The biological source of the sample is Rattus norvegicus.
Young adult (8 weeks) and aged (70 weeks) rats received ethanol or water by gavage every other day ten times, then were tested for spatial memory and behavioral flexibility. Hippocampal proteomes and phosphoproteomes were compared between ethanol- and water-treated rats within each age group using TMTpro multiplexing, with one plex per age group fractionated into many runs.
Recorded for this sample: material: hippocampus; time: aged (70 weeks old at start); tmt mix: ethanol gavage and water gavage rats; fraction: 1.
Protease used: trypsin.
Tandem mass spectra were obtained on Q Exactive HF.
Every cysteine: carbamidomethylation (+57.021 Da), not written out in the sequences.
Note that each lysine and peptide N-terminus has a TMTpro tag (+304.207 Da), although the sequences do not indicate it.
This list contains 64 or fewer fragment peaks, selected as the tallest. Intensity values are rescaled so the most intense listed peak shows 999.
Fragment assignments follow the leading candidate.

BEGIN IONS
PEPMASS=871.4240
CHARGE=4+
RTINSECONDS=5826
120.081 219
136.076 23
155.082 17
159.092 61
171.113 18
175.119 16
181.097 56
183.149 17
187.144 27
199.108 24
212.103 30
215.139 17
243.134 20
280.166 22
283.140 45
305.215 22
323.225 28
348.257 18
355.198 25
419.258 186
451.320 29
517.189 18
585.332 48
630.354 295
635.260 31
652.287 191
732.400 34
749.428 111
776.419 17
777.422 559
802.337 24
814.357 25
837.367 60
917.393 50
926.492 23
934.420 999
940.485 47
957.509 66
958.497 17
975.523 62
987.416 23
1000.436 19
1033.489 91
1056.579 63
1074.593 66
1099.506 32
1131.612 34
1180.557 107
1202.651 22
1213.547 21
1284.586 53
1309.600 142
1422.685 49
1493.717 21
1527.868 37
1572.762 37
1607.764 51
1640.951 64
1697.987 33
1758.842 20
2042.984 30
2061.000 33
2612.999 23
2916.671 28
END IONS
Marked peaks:
175.12  y1 +R
652.29  y5
837.37  y7 +GQ
934.42  y8 +P
1033.49  y9 +V
1180.56  y10 +F
1309.60  y11 +E
1422.69  y12 +I
1493.72  y13 +A
1607.76  y14 +N
419.26  b1 +N
630.35  b3 +PN
777.42  b4 +F
975.52  b6 +PT
1074.59  b7 +V
1131.61  b8 +G
1202.65  b9 +A
2061.00  b17
635.26  y5-NH3
917.39  y8-NH3
957.51  b6-H2O
958.50  b6-NH3
1056.58  b7-H2O
1572.76  b13-H2O
1758.84  b14-H2O
2042.98  b17-H2O
749.43  a4
155.08  PG internal
171.11  PT-CO internal
181.10  PT-H2O internal
199.11  PT internal
212.10  PN internal
215.14  IE-CO internal
243.13  IE internal
283.14  PGQ internal
355.20  PTVG internal
120.08  Imm-F
136.08  Imm-Y
159.09  Imm-W
305.22  tag ion
Peptide: NPNFPTVGAGSEDWVNAIEFVPGQPYCGR
Posterior probability: 99%
Elemental formula: C150[13C]7H229N39[15N]2O47S; Calculated mass: 3481.6686 Da; Explained intensity: 85%; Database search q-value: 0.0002; Organism: Rattus norvegicus; Observed mass: 3481.667 Da